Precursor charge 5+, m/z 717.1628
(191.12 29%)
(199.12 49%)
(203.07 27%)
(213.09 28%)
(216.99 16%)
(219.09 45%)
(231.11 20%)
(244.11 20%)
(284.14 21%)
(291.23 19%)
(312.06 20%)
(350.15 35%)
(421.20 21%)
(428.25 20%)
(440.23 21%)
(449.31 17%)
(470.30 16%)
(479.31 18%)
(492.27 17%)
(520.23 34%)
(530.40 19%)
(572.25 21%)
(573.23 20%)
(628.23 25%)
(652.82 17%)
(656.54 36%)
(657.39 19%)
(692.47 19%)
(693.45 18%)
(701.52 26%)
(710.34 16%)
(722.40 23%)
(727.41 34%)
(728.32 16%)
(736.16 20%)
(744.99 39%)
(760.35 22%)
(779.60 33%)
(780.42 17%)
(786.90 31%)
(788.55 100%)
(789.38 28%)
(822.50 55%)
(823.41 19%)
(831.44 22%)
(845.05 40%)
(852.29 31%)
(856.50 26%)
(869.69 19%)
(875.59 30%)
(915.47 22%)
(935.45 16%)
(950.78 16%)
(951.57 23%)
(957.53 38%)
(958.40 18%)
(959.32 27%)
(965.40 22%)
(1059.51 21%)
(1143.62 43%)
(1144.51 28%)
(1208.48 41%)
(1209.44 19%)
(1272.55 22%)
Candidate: FAMVAPDVQIEDGK(+8)GTILISSEEGETEANNHK(+8)K(+8) (confident)
Modified residues: a heavy SILAC label on K14, a heavy SILAC label on K32 and a heavy SILAC label on K33; Mass error: -0.1 ppm; Bond coverage: 18 of 32; Neutral mass: 3580.778 Da
Peak identities:
mz,ion
291.23,y2
428.25,y3
656.54,y5
727.41,y6
856.50,y7
957.53,y8
479.31,y8^2
1143.62,y10
572.25,y10^2
1272.55,y11
701.52,y12^2
744.99,y13^2
788.55,y14^2
845.05,y15^2
219.09,b2
350.15,b3
449.31,b4
520.23,b5
831.44,b8
959.32,b9
710.34,y6-NH3
191.12,a2
421.20,a4
492.27,a5
657.39,y5 M+1
728.32,y6 M+1
958.40,y8 M+1
1144.51,y10 M+1

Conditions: Sampled organism(s): Homo sapiens. What were the spectra measured on? Orbitrap Fusion. Low-resolution MS/MS; allow 0.5 m/z on fragment masses.